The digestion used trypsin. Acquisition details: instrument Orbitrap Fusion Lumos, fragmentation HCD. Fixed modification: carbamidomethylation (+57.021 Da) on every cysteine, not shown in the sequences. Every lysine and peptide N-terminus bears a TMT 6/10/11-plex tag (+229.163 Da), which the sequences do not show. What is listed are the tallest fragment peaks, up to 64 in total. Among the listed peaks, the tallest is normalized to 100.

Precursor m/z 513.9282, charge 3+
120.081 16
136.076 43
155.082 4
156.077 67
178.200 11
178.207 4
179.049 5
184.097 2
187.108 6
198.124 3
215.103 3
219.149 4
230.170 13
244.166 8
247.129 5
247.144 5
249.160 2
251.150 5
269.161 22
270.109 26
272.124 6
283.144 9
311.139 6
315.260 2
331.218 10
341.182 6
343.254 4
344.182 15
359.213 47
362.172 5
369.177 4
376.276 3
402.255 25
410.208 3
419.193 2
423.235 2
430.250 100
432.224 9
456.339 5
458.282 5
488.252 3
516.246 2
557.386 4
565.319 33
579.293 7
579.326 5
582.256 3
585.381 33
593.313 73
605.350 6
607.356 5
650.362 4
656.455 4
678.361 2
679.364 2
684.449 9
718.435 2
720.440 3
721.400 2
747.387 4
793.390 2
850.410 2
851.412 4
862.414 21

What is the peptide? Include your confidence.
1. EAYPGDVFYLH, 0.99

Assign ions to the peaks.
- y1, 156.077
- y2, 269.161
- y3, 432.224
- y4, 579.293
- y5, 678.361
- y6, 793.390
- y7, 850.410
- b1, 359.213
- b2, 430.250
- b3, 593.313
- b5, 747.387
- b6, 862.414
- y2-H2O, 251.150
- a1, 331.218
- a2, 402.255
- a3, 565.319
- int. PG, 155.082
- int. DV-CO, 187.108
- int. DV, 215.103
- int. VF-CO, 219.149
- int. VF, 247.144
- int. PGD, 270.109
- int. GDV, 272.124
- int. FY-CO, 283.144
- int. FY, 311.139
- int. DVF, 362.172
- int. PGDV, 369.177
- int. VFY, 410.208
- int. GDVF, 419.193
- int. PGDVF, 516.246
- Imm-F, 120.081
- Imm-Y, 136.076
- intact tag, 230.170